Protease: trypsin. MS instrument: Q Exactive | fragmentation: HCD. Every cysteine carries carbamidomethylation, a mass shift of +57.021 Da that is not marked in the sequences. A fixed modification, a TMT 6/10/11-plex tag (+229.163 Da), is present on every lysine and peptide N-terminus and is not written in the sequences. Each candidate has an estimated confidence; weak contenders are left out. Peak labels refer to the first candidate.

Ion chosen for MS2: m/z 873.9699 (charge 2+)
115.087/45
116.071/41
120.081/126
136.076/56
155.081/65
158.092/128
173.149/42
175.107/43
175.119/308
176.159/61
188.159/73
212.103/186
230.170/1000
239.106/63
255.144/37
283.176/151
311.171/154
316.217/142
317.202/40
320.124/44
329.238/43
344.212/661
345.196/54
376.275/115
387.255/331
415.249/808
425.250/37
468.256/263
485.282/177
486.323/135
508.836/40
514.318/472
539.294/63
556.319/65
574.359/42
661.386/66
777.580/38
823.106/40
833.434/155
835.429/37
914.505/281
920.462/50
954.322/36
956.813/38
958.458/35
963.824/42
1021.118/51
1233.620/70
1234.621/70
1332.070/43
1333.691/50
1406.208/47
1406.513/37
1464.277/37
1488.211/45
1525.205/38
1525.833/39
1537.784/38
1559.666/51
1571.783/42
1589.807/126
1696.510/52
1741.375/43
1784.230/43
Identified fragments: y1 (175.119), y5 (485.282), y6 (556.319), y10 (914.505), y13 (1233.620), b1 (344.212), b2 (415.249), b3 (514.318), b4 (661.386), b6 (833.434), b7 (920.462), y1-NH3 (158.092), y5-NH3 (468.256), y6-NH3 (539.294), a1 (316.217), a2 (387.255), a3 (486.323), internal PG (155.081), internal PGG (212.103), internal PGGV (311.171), internal FGD (320.124), immonium F (120.081), whole tag (230.170), y13 iso1 (1234.621)
Proposed peptide: NAVFGDSSALAPGGVR - confident
Modified residues: only the fixed ones | Formula: C73[13C]4H124N21[15N]O24 | Monoisotopic mass: 1745.9263 Da | Bonds covered: 9 of 15 | Measured neutral mass: 1745.925 Da